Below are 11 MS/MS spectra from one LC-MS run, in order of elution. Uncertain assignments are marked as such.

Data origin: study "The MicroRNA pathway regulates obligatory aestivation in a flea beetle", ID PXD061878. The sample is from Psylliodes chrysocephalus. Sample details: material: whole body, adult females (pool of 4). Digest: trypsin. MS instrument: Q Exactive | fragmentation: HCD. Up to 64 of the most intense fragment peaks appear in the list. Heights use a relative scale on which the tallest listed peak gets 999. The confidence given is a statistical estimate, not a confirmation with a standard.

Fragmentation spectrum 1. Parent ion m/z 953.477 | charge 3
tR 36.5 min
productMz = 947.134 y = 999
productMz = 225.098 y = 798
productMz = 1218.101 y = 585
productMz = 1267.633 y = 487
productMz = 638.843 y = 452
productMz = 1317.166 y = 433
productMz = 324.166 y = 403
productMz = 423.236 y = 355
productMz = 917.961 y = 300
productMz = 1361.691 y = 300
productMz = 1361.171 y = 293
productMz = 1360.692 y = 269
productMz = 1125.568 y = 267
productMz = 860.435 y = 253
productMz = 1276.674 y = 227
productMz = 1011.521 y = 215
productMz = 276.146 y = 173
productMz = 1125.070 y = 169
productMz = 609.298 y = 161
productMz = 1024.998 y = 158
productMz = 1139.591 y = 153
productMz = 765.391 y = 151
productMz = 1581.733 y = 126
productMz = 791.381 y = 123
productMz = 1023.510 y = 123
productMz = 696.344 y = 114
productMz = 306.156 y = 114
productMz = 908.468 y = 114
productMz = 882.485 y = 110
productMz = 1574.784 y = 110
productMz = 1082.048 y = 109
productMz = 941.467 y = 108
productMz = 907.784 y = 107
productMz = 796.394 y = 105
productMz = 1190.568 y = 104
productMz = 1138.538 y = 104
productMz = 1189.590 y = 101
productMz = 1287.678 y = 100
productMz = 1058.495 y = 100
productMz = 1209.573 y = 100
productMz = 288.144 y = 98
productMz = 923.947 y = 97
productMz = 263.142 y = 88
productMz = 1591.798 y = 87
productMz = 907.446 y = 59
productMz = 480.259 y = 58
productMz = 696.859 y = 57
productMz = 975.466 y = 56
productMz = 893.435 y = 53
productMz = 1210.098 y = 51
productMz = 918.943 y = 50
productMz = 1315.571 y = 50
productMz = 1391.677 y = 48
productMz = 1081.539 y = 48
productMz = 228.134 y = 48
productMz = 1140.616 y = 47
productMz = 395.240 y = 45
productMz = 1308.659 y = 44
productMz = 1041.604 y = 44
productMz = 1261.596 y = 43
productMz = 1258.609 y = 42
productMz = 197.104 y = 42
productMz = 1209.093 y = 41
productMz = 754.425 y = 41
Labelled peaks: a2 197.10, b2 225.10, b3-18 306.16, b3 324.17, a4 395.24, b4 423.24, b5 480.26, b6 609.30, y10^2 638.84, b7 696.34, y6 754.43, b15^2 791.38, y13^2 796.39, y14^2 860.44, y7 882.49, b9 908.47, y15^2 917.96, b17^2 923.95, precursor-18^3 947.13, y16^2 975.47, y8 1011.52, b10 1023.51, y17^2 1025.00, y18^2 1081.54, y18^2 13C 1082.05, y19^2 1125.07, y19^2 13C 1125.57, b11 1138.54, y20^2 1189.59, y21-18^2 1209.09, y21-17^2 1209.57, y21^2 1218.10, y22-18^2 1258.61, y22^2 1267.63, y10 1276.67, y23-17^2 1308.66, y23^2 1317.17, y24^2 1360.69, y13-17 1574.78, b15 1581.73, y13 1591.80
Best hit: HSVVGESIVDDKAEDHKEQFTAFIR with an M+1 precursor (very strong)
PTMs: none
Bond coverage: 16 of 24
Source protein: GH18 domain-containing protein (PSYICH_LOCUS14918, A0A9P0D5I4)

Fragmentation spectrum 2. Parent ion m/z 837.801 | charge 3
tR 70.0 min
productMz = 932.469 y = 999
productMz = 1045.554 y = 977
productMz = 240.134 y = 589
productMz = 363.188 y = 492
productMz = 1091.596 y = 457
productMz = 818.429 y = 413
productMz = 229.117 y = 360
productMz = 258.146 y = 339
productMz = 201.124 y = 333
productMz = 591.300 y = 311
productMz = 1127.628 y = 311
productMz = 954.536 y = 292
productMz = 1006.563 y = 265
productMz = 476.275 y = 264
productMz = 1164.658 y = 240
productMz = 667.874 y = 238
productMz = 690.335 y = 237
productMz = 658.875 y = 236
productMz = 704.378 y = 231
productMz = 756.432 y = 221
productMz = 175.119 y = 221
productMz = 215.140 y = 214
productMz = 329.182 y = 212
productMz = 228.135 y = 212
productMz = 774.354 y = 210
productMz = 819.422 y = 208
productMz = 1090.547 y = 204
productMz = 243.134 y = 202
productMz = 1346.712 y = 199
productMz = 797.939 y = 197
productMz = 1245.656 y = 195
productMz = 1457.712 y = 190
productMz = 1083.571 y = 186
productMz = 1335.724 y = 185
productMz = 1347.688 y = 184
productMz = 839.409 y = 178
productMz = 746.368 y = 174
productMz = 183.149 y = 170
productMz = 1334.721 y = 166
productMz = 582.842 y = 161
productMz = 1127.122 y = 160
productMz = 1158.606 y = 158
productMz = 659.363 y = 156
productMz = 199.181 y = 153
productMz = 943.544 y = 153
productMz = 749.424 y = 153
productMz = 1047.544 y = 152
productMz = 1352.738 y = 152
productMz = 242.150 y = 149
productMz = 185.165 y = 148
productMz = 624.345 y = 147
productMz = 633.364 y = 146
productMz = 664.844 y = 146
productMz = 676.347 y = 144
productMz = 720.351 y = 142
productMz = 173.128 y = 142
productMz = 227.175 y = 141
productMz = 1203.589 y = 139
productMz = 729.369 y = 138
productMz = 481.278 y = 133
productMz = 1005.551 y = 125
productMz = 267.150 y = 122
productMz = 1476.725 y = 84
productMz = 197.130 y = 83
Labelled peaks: int(SL-28) 173.13, int(LT-18) 197.13, int(IL-28) 199.18, int(SL) 201.12, int(LT) 215.14, int(IL) 227.18, int(LN) 228.14, int(ID) 229.12, b3-18 240.13, int(LAG) 242.15, b3 258.15, b4 329.18, y3 363.19, y4 476.28, b6-18 481.28, b12^2 582.84, y5 591.30, b13^2 633.36, y12-18^2 664.84, b14-18^2 667.87, y6 704.38, b8 756.43, y7 818.43, y8 932.47, b10 954.54, y18^2 1006.56, y9 1045.55, y20^2 1091.60, y21^2 1127.12, y21^2 13C 1127.63, b12 1164.66, y11 1245.66, b14-18 1334.72, b14-17 1335.72, y12 1346.71, b14 1352.74
Best hit: GSLAGLTRPTPITSILNNIDISEK with an M+1 precursor (very strong)
PTMs: none
Bond coverage: 15 of 23
Source protein: E3 UFM1-protein ligase 1 homolog (PSYICH_LOCUS14566, A0A9P0GMH9)

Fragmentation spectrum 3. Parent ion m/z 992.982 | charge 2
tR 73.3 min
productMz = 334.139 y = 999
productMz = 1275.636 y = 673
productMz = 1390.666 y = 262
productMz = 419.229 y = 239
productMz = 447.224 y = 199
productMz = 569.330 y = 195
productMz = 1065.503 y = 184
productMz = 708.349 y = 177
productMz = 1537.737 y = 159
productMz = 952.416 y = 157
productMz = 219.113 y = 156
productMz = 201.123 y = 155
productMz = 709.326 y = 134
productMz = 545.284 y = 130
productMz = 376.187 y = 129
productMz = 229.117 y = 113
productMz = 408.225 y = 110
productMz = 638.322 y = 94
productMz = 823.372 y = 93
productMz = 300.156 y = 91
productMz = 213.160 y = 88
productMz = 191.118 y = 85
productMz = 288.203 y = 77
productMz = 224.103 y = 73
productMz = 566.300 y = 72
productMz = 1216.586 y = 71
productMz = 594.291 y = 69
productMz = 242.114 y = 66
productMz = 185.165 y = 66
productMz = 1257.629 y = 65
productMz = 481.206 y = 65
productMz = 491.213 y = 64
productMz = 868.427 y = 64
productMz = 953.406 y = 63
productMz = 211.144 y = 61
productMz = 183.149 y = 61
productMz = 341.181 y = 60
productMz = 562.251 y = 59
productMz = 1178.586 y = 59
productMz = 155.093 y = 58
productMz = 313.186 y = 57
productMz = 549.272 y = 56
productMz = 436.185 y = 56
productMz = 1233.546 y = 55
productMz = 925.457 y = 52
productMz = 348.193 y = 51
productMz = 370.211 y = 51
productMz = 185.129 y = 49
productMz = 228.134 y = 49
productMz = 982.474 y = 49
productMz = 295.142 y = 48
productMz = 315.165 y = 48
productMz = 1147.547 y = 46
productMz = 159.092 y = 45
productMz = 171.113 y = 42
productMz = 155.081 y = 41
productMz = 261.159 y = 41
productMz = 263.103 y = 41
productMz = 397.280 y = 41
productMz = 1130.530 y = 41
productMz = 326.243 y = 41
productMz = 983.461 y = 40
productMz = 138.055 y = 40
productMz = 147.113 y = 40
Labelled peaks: y1 147.11, W immonium 159.09, precursor-18^2 983.46, y11 1216.59, b14 1537.74
Best hit: SYFEQIGLDDLAANNWK with an M+1 precursor (very weak); or DRSSEQAKEFVNWFNK (very weak)

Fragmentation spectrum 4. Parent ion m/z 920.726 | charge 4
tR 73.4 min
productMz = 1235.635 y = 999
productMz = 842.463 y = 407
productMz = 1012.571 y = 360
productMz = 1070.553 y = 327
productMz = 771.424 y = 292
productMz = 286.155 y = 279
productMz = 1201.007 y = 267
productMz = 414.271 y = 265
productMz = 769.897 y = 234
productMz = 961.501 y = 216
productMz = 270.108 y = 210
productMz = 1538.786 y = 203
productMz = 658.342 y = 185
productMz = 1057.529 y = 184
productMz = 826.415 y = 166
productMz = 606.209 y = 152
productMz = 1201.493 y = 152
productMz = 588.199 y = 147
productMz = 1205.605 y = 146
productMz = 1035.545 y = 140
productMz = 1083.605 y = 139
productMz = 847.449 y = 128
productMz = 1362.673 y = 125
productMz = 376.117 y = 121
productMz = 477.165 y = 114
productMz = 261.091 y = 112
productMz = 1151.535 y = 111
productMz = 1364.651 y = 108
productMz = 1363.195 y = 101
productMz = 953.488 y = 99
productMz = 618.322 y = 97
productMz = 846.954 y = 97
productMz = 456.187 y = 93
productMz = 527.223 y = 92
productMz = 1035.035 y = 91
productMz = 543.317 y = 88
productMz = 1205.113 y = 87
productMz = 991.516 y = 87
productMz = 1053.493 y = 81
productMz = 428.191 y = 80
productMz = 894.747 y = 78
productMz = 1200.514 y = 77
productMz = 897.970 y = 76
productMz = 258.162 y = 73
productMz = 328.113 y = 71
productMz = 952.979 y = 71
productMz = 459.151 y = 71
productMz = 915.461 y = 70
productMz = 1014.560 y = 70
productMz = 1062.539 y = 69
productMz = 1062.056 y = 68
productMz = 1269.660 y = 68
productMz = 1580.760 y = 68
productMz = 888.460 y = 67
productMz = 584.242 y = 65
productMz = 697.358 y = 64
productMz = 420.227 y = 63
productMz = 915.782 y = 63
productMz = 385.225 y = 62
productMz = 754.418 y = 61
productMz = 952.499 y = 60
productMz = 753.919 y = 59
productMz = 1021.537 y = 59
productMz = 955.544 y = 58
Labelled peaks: a2 258.16, int(PGD) 270.11, b2 286.16, b3 385.23, y4 414.27, int(PGDW) 456.19, int(PGDWA) 527.22, y5 543.32, y6 658.34, b14^2 753.92, b14^2 13C 754.42, y15^2 769.90, b7 771.42, y8 842.46, b16^2 846.95, b16^2 13C 847.45, b17-18^2 888.46, b18-18^2 952.50, b18-17^2 952.98, b18-17^2 13C 953.49, y9 955.54, b18^2 961.50, y10 1012.57, b19^2 1035.04, b19^2 13C 1035.55, b10 1062.54, b20^2 1070.55, y11 1083.61, b23^2 1205.11, b23^2 13C 1205.61, y15 1538.79
Best hit: VWVSGNKPGHIAFIGETQFAPGDWAGIALDEPIGK with an M+2 precursor (very strong)
PTMs: none
Bond coverage: 17 of 34
Source protein: CAP-Gly domain-containing protein (PSYICH_LOCUS9018, A0A9P0CV87)

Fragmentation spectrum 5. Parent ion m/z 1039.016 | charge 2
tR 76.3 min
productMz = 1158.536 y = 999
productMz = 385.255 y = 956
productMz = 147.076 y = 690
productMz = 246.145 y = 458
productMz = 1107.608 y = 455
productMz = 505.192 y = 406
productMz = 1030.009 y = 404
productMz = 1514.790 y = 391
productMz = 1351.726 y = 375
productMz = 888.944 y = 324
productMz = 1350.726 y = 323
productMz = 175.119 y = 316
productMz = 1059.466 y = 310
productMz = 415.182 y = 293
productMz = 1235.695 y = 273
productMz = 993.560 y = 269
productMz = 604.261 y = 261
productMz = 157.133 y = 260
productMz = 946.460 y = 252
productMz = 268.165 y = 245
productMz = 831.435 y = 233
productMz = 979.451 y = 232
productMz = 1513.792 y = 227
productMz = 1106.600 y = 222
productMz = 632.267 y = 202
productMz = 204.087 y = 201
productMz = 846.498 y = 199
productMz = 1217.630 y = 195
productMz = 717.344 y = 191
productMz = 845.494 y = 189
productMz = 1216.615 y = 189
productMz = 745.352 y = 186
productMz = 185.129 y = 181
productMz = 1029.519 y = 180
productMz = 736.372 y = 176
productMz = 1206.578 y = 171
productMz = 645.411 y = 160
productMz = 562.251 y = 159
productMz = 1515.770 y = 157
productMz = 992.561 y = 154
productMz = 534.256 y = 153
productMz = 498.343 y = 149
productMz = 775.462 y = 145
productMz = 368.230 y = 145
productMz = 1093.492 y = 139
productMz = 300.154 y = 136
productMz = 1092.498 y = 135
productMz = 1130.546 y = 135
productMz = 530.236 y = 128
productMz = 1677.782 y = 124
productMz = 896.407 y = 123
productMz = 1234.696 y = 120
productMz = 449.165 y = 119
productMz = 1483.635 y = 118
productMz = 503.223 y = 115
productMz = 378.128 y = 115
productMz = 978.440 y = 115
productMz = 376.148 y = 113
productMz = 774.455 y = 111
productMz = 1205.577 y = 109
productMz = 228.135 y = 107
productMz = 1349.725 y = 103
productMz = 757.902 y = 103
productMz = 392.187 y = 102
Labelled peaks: y1 175.12, b3-18 268.17, y12^2 717.34, y8 978.44, y8 13C 979.45, precursor-18^2 1029.52, precursor-17^2 1030.01, y9 1092.50, y9 13C 1093.49, y10 1205.58, y10 13C 1206.58, y14 1677.78
Best hit: ATIIN[Deamidated]EEVLNGMLNDIC[Carbamidomethyl]R with an M+1 precursor (very weak); or ATIINEEVLNGMLNDIC[Carbamidomethyl]R with an M+2 precursor (very weak); or ATIINEEVLN[Deamidated]GMLNDIC[Carbamidomethyl]R with an M+1 precursor (very weak)

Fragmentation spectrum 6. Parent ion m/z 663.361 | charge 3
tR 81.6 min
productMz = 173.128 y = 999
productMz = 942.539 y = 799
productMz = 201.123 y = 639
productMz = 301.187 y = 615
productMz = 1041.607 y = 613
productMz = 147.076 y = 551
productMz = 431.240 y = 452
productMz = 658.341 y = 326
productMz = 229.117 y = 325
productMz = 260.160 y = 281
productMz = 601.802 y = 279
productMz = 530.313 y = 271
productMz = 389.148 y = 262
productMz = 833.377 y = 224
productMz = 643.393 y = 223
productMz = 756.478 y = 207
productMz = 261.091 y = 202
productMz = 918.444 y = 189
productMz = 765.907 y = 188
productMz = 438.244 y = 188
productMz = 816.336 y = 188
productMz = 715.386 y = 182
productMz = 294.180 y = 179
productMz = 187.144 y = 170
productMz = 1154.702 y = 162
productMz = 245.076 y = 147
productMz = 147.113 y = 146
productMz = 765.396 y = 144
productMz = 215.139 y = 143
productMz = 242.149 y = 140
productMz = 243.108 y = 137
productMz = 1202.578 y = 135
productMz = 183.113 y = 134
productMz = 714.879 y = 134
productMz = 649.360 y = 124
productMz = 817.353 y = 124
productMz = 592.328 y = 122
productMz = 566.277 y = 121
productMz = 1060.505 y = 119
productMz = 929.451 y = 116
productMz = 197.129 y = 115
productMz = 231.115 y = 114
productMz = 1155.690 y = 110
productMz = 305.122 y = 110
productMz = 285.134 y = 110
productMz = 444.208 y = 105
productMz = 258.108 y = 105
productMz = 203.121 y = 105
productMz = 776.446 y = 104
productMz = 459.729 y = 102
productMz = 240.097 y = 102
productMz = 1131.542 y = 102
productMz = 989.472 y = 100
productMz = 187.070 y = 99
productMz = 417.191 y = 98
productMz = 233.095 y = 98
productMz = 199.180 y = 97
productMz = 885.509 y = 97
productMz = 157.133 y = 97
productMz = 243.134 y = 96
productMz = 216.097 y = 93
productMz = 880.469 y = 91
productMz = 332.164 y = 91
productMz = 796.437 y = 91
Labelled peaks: y1 147.11, a2 201.12, b2 229.12, y2 294.18, y3 431.24, b4 444.21, y4 530.31, y5 643.39, y6 756.48, b7 833.38, y7 885.51, y8 942.54, y9 1041.61, y10 1154.70
Best hit: IDNTFNQIVGELIVHFK with an M+1 precursor (very strong)
PTMs: none
Bond coverage: 12 of 16
Source protein: UDP-glucuronosyltransferase (PSYICH_LOCUS6405, A0A9P0CSW3)

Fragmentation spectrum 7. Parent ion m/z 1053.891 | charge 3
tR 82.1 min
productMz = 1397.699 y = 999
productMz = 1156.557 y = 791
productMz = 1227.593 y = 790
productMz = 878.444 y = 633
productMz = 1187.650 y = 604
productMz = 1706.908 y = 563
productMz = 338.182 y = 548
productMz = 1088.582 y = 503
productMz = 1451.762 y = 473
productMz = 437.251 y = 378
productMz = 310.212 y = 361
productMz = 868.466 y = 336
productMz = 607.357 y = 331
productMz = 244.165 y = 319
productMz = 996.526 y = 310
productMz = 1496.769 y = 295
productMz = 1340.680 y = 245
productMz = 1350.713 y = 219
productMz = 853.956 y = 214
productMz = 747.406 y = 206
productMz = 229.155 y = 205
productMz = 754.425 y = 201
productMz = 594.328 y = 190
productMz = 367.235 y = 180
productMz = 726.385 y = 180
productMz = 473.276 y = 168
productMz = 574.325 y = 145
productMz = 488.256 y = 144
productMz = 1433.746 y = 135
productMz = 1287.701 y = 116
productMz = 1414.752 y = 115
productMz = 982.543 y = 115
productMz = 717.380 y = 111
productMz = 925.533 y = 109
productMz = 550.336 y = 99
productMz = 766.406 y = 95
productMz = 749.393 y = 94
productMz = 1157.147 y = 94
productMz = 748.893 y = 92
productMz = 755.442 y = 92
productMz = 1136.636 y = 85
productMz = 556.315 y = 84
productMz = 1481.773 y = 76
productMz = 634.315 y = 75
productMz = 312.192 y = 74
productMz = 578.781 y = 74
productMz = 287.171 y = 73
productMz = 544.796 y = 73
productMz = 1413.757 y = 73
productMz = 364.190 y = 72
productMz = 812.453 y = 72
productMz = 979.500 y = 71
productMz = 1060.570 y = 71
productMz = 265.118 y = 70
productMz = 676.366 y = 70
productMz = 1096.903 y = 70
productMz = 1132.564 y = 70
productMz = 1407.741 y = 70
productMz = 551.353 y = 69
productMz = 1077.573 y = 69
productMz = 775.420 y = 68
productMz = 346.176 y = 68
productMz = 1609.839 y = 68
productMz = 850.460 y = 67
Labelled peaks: int(YT) 265.12, int(PIV) 310.21, int(TPI) 312.19, y2 338.18, int(PIVG) 367.24, y3 437.25, int(PIVY) 473.28, b8^2 488.26, b9^2 544.80, y4 550.34, int(PIVGLA) 551.35, int(PIVYT) 574.33, y9^2 578.78, b10^2 594.33, y5 607.36, b5 634.32, b12-18^2 717.38, b12^2 726.39, b6 747.41, y13^2 748.89, y13^2 13C 749.39, y6 754.43, y15^2 853.96, y7 868.47, b7 878.44, y8-17 979.50, y8 996.53, b9 1088.58, y9 1156.56, b10 1187.65, y10 1227.59, y11 1340.68, b11 1350.71, y12 1397.70, y25^2 1433.75, b12 1451.76, y13 1496.77, y14 1609.84, y15 1706.91
Best hit: KYVQDIMPIVYTPIVGLAC[Carbamidomethyl]QNFGLVYR with an M+2 precursor (very strong)
PTMs: carbamidomethylation on C19
Bond coverage: 22 of 26
Source protein: Malic enzyme (PSYICH_LOCUS2304, A0A9P0CJJ4)

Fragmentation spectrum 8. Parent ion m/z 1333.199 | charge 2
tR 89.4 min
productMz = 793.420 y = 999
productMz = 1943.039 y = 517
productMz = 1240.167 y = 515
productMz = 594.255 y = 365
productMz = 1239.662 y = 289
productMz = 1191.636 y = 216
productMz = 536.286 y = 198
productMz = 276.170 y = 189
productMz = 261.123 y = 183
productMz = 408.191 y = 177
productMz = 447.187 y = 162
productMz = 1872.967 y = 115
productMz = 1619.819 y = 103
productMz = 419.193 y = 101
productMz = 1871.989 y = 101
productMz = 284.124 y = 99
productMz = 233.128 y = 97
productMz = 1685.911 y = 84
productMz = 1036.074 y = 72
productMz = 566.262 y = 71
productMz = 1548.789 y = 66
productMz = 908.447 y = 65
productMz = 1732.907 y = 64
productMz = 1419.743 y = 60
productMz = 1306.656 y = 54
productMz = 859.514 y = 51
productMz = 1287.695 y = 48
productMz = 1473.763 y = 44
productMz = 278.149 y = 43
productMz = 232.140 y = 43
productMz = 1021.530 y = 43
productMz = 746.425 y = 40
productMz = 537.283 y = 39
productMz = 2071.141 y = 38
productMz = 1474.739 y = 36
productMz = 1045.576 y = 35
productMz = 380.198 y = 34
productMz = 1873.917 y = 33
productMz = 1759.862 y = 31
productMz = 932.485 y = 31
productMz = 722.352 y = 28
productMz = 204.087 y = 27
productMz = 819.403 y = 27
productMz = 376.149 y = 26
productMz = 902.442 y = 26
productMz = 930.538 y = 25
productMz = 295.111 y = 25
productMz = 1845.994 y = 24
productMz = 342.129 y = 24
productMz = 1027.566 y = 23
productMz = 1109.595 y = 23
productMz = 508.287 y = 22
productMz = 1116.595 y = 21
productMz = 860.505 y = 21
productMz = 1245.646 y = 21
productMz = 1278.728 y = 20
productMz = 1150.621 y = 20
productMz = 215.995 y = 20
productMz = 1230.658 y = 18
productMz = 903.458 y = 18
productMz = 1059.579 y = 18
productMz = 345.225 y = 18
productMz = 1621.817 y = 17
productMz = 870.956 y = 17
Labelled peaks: y2 232.14, int(PY-28) 233.13, int(PY) 261.12, int(FK) 276.17, b3 284.12, y3 345.23, int(DPY) 376.15, int(PYF) 408.19, a4 419.19, b4 447.19, y4 508.29, int(PYFK) 536.29, a5 566.26, b5 594.26, b6 722.35, int(PYFKPI) 746.43, y7 793.42, b7 819.40, y8 908.45, b8 932.49, y9 1021.53, b9-18 1027.57, y19^2 1036.07, b9 1045.58, b10 1116.60, y11 1191.64, y22-18^2 1230.66, y22^2 1239.66, y22^2 13C 1240.17, b11 1245.65, y12 1306.66, y13 1419.74, b13 1473.76, y14 1548.79, y15 1619.82, y16 1732.91, y17 1845.99, b17 1871.99, y18 1943.04, y19 2071.14
Best hit: ADPYFKPILAELDGLLDPSTYIGR with an M+1 precursor (very strong)
PTMs: none
Bond coverage: 18 of 23
Source protein: Adenylosuccinate lyase (PSYICH_LOCUS4437, A0A9P0CN10)

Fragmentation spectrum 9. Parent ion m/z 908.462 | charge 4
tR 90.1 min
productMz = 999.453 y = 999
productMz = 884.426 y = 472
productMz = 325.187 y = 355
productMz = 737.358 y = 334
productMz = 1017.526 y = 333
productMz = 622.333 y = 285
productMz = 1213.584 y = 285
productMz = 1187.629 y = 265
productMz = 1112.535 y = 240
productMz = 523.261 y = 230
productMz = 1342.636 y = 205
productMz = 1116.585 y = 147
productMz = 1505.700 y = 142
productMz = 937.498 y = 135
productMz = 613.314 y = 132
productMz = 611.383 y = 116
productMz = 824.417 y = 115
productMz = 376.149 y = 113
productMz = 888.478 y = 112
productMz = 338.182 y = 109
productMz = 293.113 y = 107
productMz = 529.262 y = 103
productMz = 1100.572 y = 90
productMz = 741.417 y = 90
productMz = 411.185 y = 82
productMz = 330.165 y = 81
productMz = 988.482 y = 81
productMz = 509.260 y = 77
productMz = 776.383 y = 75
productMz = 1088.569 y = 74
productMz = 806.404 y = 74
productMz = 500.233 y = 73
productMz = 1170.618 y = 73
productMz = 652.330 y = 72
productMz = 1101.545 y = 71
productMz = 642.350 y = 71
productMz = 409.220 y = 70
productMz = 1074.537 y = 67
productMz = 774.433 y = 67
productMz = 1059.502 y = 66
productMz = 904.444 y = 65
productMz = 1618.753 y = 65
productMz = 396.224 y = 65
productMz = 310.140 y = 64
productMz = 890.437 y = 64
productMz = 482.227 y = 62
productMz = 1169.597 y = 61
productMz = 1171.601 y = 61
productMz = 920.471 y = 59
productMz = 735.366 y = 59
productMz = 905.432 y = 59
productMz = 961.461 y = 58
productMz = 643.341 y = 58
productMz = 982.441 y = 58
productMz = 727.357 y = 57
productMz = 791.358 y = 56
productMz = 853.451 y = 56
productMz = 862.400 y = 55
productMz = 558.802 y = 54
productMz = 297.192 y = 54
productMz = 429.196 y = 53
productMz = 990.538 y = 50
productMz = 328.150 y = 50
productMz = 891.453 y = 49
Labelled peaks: int(YE) 293.11, int(PTE-18) 310.14, int(PLN) 325.19, int(PTE) 328.15, int(TID) 330.17, y2 338.18, int(APLN) 396.22, y3 409.22, int(PTET) 429.20, y8^2 500.23, y4 523.26, b6 611.38, y5 622.33, int(PLNPTE) 652.33, y6 737.36, b7 774.43, y7 884.43, b8 888.48, y8-17 982.44, y8 999.45, b9 1017.53, y18^2 1059.50, y9 1112.54, b10 1116.59, b11-17 1170.62, b11 1187.63, y10 1213.58, y11 1342.64, y12 1505.70, y13 1618.75
Best hit: ILVDGLYNEVAPLNPTETALYETIDFDVNAYR with an M+2 precursor (strong); or ILVDGLYNEVAPLN[Deamidated]PTETALYETIDFDVNAYR with an M+1 precursor (very weak)
PTMs: none
Bond coverage: 19 of 31
Source protein: Peptidase M20 dimerisation domain-containing protein (PSYICH_LOCUS504, A0A9P0CKF8)

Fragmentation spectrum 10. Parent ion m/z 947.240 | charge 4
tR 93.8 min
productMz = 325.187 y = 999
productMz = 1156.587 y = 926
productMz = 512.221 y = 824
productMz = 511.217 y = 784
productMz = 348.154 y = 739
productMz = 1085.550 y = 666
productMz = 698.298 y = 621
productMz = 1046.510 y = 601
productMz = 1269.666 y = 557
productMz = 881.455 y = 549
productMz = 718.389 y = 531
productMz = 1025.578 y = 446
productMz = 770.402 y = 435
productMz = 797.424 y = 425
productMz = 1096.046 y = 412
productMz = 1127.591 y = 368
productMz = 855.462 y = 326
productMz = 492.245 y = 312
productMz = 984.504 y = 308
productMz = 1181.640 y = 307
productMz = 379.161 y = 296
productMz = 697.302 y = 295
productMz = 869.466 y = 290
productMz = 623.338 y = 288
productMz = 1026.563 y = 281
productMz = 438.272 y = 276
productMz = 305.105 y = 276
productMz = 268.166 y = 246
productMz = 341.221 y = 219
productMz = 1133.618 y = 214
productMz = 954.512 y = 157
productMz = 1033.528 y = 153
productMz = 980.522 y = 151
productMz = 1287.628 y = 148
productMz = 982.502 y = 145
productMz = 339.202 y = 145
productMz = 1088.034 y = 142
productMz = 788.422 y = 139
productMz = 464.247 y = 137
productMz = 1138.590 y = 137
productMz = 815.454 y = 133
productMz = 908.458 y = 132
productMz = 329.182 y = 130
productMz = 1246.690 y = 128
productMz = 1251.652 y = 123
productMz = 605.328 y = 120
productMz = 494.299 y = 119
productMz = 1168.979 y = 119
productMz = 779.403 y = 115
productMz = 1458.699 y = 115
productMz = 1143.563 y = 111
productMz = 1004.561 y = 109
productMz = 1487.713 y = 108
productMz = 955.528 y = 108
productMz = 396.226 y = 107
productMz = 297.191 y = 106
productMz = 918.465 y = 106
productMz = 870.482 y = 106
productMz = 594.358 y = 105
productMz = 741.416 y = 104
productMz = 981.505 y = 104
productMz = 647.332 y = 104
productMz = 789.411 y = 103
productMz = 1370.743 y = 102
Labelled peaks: int(VPQ) 325.19, int(TNL) 329.18, int(NLL) 341.22, int(AFE) 348.15, b3 379.16, int(PQVL) 438.27, a4 464.25, b4 492.25, y4 494.30, b5 605.33, y5 623.34, y6 770.40, y14-18^2 788.42, y14^2 797.42, y7 869.47, b17^2 908.46, y8 984.50, b19^2 1046.51, y9 1085.55, b20^2 1096.05, y10-18 1138.59, y10 1156.59, y11-18 1251.65, y11 1269.67
Best hit: YTNLLQSNILDGGHFAAFEVPQVLATDVFEFVTK with an M+2 precursor (strong)
PTMs: none
Bond coverage: 14 of 33
Source protein: Epoxide hydrolase (PSYICH_LOCUS5560, A0A9P0GB51)

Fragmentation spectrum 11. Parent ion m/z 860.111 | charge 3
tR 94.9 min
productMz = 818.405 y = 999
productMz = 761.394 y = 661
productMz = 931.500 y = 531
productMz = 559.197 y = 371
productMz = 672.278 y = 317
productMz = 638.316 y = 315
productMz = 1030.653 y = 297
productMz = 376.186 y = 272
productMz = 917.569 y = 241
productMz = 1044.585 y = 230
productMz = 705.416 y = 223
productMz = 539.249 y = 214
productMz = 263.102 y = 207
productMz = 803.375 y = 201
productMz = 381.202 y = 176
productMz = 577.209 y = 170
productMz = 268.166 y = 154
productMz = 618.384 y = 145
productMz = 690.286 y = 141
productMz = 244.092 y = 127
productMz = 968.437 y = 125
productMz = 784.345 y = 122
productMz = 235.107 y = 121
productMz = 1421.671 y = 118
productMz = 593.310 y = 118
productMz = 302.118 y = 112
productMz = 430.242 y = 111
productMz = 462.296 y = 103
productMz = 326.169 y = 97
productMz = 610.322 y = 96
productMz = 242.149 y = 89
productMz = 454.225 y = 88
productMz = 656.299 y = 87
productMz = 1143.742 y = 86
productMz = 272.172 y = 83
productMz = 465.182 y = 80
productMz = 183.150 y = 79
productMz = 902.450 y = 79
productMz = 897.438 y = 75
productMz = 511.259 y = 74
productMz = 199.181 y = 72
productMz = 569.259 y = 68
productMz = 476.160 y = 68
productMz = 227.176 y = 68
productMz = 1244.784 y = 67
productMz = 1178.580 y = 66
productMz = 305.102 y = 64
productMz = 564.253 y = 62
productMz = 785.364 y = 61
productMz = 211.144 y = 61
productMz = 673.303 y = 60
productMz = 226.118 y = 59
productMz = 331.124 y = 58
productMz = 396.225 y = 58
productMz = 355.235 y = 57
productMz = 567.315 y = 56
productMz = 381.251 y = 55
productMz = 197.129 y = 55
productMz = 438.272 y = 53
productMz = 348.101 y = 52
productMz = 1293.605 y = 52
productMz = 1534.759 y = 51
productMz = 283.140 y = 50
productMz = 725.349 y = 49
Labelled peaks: int(PI-28) 183.15, int(LL-28) 199.18, int(PI) 211.14, int(GPA) 226.12, int(LL) 227.18, a2 235.11, int(QL) 242.15, int(QD) 244.09, b2 263.10, int(LGP) 268.17, y2 272.17, int(DPI) 326.17, int(SQD) 331.12, int(QLL) 355.24, b3 376.19, y7^2 381.20, int(LLGP) 381.25, y4 430.24, b4 539.25, int(PIDQL) 567.32, y5 593.31, a5 610.32, b5 638.32, b6 725.35, y7 761.39, y8 818.41, y9 931.50, b8 968.44, y10 1044.59, b10 1178.58, b11 1293.61, b12 1421.67, b13 1534.76
Best hit: N[Deamidated]FLYVSQDPIDQLLLGPAYGTPR (very strong)
PTMs: deamidation on N1
Bond coverage: 16 of 22
Source protein: acetyl-CoA C-acyltransferase (PSYICH_LOCUS14316, A0A9P0DD85)